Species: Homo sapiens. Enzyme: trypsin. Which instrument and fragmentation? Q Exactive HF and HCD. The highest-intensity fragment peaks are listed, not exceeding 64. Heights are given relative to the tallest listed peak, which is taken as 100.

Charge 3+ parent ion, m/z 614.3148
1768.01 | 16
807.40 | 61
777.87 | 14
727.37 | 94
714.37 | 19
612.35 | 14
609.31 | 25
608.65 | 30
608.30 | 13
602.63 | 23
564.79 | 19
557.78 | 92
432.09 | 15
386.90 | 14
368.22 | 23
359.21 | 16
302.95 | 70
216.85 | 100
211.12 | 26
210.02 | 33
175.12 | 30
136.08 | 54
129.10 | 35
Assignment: ARGEVVDYSEQYRIR, 90%
Modifications: none; Share of listed intensity explained: 51%; Bond coverage: 6 of 14; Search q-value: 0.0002; Source protein: Histone acetyltransferase KAT6A (KAT6A, Q92794); Location: 426-440; Taxon: Homo sapiens; Precursor neutral mass: 1839.923 Da; Order not fixed by the main ion series: A1-R2, G3-E4, Y8-E10, Q11-I14
Fragment annotation:
175.12 y1
368.22 y5^2
557.78 y8^2
714.37 y11^2
807.40 y13^2
612.35 b6
727.37 b7
211.12 b2-NH3
608.30 precursor-H2O^3
136.08 Y immonium